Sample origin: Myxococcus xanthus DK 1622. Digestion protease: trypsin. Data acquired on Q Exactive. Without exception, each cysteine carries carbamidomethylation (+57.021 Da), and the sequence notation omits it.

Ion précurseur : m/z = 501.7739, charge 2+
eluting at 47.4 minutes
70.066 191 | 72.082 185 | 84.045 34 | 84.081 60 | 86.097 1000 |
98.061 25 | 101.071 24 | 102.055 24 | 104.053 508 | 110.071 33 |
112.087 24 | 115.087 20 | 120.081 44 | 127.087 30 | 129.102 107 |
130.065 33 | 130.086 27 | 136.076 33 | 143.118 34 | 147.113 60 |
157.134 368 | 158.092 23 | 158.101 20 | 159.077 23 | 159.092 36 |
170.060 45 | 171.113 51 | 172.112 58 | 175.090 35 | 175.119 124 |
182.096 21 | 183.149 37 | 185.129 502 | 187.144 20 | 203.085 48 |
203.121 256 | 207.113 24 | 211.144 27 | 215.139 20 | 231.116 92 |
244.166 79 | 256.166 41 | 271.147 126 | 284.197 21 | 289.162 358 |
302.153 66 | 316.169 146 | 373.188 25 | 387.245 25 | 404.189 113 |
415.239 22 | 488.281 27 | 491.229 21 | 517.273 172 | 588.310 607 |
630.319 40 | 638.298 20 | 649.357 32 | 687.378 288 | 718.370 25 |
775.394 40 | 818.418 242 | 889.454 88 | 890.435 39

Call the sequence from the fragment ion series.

The 2+ precursor ion, m/z 501.7739, has neutral mass 1001.533 Da.

Take water plus a proton (19.018) as the start and read the y series from the C-terminus:
y1 175.119: +156.101 = R
y? 289.162: +114.043 = possibly N, or G + G
y? 404.189: +115.027 = D
y? 517.273: +113.084 = L/I
y? 588.310: +71.037 = A
y? 687.378: +99.068 = V
y? 818.418: +131.040 = M
y? 889.454: +71.036 = A
Going from the last y ion to the whole peptide (MH+): 113.09 = L/I

From the N-terminus, the b series, with one proton (1.007) as its origin:
b2 185.129: +184.122 = a gap that fits A + L/I (order open)
b3 316.169: +131.040 = M
b4 415.239: +99.070 = V

Combined: LAMVALD(114.043 Da)R. These steps give only the mass of each gap. Mass does not tell L from I, so L stands for either.

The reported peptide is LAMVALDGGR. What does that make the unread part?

Gap 114.043 -> GG (114.043)
Calculated mass 1001.533 Da; observed 1001.533 Da.

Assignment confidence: 99%
Explained peaks:
72.082 → V immonium
86.097 → L/I immonium
104.053 → M immonium
112.087 → R-NH3 immonium
143.118 → VA-CO internal
157.134 → a2
158.092 → y1-NH3
171.113 → VA internal
175.090 → AM-CO internal
175.119 → y1
185.129 → b2
203.085 → AM internal
203.121 → MV-CO internal
231.116 → MV internal
284.197 → VAL internal
289.162 → y3
302.153 → AMV internal
316.169 → b3
373.188 → AMVA internal
387.245 → a4
404.189 → y4
415.239 → b4
517.273 → y5
588.310 → y6
687.378 → y7
818.418 → y8
889.454 → y9